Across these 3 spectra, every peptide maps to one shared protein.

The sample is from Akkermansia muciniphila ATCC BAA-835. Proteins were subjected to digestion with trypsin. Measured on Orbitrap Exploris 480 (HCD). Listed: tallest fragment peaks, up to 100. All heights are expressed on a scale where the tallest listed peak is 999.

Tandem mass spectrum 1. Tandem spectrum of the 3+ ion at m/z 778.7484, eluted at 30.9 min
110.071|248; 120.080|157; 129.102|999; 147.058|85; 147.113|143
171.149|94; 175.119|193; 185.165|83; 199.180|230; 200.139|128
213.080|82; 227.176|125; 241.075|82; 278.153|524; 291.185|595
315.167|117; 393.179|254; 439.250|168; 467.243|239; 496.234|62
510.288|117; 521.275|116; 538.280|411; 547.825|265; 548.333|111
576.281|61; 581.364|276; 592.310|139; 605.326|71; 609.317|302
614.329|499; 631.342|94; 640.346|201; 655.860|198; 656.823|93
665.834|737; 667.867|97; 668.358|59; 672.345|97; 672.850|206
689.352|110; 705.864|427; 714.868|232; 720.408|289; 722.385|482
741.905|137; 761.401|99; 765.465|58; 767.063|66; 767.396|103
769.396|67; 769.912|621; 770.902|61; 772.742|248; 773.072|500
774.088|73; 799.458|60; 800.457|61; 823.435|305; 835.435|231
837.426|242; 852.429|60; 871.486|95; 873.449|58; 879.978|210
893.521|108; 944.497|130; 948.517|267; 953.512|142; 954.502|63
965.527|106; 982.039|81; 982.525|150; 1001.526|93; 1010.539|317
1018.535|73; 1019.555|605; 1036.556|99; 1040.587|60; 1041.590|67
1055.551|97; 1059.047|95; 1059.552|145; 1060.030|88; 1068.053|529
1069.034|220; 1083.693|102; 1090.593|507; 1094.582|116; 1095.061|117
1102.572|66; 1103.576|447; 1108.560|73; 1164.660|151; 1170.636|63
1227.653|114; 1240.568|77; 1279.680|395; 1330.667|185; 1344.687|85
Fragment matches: 175.119 is y1 +R; 581.364 is y4 +HRI; 291.185 is y4 2+; 547.825 is y9 2+; 655.860 is y11 2+ +TD; 741.905 is y13 2+ +AT; 823.435 is y14 2+ +Y; 879.978 is y15 2+ +L; 953.512 is y16 2+ +F; 1010.539 is y18 2+ +GG; 1068.053 is y19 2+ +D; 1103.576 is y20 2+ +A; 200.139 is b2 +KA; 315.167 is b3 +D; 576.281 is b6 +GGF; 689.352 is b7 +L; 852.429 is b8 +Y; 1240.568 is b12; 944.497 is y16-H2O 2+; 1001.526 is y18-H2O 2+; 1059.047 is y19-H2O 2+; 1095.061 is y20-NH3 2+; 672.345 is b7-NH3; 772.742 is prec-H2O 3+; 773.072 is prec-NH3 3+; 110.071 is H immonium; 120.080 is F immonium; 1059.552 is y19-H2O 2+ 13C
Top hit: KADGGFLYATTDLATLDHRIR
Confidence in the match: almost certain, 99%

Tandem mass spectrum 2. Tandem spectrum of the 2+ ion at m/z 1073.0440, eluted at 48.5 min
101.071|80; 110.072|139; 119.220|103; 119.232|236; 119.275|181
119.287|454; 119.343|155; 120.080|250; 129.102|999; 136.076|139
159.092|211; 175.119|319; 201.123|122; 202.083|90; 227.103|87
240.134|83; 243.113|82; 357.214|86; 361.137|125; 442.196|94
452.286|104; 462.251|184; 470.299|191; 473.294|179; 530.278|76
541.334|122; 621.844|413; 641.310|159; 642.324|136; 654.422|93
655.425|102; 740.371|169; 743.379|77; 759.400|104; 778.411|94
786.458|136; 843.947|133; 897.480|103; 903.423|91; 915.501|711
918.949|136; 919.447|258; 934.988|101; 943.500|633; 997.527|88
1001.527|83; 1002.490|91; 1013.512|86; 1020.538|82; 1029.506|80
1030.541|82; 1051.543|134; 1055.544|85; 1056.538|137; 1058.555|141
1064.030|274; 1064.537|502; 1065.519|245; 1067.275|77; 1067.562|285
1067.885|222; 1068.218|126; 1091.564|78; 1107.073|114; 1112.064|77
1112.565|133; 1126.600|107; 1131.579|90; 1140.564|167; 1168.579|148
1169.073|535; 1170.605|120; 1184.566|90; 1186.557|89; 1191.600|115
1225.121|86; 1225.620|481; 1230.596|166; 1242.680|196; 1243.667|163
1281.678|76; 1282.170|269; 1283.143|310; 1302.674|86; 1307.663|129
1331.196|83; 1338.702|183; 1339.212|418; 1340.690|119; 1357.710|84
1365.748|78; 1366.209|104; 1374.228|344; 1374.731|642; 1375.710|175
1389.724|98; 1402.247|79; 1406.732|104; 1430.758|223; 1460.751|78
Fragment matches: 175.119 is y1 +R; 473.294 is y4 +RAA; 786.458 is y7 +AIE; 915.501 is y8 +E; 1030.541 is y9 +D; 1242.680 is y11 +VL; 621.844 is y11 2+; 1357.710 is y12 +D; 743.379 is y13 2+ +Q; 943.500 is y17 2+; 361.137 is b4; 1002.490 is b10; 1230.596 is b12 +LD; 897.480 is y8-H2O; 1013.512 is y9-NH3; 1126.600 is y10-NH3; 1340.690 is y12-NH3; 934.988 is y17-NH3 2+; 1020.538 is y19-H2O 2+; 442.196 is b5-H2O; 1064.030 is prec-H2O 2+; 1064.537 is prec-NH3 2+; 101.071 is Q immonium
Top hit: SGDTVSLQDVLDEAIERAAR
Confidence in the match: almost certain, 99%
Looks chimeric with: DLKIALLLGGPGAEREVSLVSGNSVYDALCR [z=3] - 357.214 is b3; 462.251 is y4; 470.299 is b4; 541.334 is b5; 654.422 is b6

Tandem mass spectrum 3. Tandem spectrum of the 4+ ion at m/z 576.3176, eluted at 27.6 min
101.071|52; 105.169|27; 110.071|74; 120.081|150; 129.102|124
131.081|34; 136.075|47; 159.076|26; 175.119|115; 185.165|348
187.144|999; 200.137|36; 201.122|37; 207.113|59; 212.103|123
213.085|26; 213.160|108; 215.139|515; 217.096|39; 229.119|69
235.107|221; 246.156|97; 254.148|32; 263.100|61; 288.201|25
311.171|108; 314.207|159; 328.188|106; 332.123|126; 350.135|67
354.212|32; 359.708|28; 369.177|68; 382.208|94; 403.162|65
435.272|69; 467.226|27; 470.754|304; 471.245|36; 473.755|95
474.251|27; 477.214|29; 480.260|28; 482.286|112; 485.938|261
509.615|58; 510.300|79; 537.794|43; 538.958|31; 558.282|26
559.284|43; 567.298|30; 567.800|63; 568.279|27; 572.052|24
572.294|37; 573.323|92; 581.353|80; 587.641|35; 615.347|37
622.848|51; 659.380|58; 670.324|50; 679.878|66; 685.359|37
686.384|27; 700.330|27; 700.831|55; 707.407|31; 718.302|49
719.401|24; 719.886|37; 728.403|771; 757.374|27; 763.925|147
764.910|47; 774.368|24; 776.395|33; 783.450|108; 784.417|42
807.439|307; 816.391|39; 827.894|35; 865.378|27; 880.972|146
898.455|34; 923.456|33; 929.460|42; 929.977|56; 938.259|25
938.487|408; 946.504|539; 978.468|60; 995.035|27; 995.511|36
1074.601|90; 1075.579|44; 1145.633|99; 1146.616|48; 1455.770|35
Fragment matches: 175.119 is y1 +R; 288.201 is y2 +I; 482.286 is y4 +GH; 581.353 is y5 +V; 359.708 is y6 2+ +H; 946.504 is y8 +PM; 473.755 is y8 2+; 1074.601 is y9 +K; 1145.633 is y10 +A; 573.323 is y10 2+; 622.848 is y11 2+ +V; 679.878 is y12 2+ +N; 728.403 is y13 2+ +P; 485.938 is y13 3+; 763.925 is y14 2+ +A; 509.615 is y14 3+; 807.439 is y15 2+ +S; 880.972 is y16 2+ +F; 938.487 is y17 2+ +D; 995.035 is y18 2+ +I; 215.139 is b2 +TI; 314.207 is b3 +V; 719.886 is y13-NH3 2+; 929.977 is y17-NH3 2+; 784.417 is b15-NH3 2+; 187.144 is a2; 131.081 is internal-SA-CO; 159.076 is internal-SA; 185.165 is internal-IV-CO; 200.137 is internal-AK; 201.122 is internal-ID-CO; 207.113 is internal-FS-CO; 212.103 is internal-PN; 213.160 is internal-IV; 217.096 is internal-FS-H2O; 229.119 is internal-ID; 235.107 is internal-FS; 263.100 is internal-DF; 311.171 is internal-PNV; 328.188 is internal-VID; 332.123 is internal-DFS-H2O; 350.135 is internal-DFS; 382.208 is internal-APNV; 510.300 is internal-PNVAK; 110.071 is H immonium; 120.081 is F immonium
Top hit: TIVIDFSAPNVAKPMHVGHIR
Confidence in the match: almost certain, 99%

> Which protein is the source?
Arginine--tRNA ligase (argS, B2UPU8).

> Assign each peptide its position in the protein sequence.
TIVIDFSAPNVAKPMHVGHIR (117-137), KADGGFLYATTDLATLDHRIR (319-339), SGDTVSLQDVLDEAIERAAR (394-413).

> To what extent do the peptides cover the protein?
62 of 585 residues (11%).